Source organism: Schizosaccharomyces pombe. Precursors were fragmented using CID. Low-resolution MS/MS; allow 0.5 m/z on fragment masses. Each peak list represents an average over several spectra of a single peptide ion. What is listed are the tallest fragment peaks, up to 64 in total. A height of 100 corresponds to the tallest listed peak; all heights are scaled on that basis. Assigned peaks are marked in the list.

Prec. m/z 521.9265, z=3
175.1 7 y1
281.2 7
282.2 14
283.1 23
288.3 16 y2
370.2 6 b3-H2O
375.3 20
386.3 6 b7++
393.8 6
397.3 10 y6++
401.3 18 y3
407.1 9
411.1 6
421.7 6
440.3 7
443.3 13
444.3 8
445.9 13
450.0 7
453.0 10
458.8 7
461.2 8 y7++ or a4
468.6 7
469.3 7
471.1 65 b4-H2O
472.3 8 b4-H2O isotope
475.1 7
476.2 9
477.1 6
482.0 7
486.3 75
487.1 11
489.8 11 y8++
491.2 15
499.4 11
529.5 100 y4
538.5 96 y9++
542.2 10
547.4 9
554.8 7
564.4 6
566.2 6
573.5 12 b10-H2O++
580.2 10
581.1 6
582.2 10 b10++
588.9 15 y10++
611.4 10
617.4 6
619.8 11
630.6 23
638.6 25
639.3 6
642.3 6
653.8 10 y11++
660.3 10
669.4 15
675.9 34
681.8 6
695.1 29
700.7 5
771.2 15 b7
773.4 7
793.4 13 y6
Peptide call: EEETPGQYTQLLR
ID confidence: confident, 99%
Alternative assignments: none found
PTMs: none
Chemical formula: C67H106N18O25
Backbone bonds with an ion: 9 of 12
From protein: Fatty acid synthase subunit beta (fas1, Q9UUG0)
Location: 81-93
Organism: Schizosaccharomyces pombe
Order not shown by the fragments: G6-Q7, Y8-T9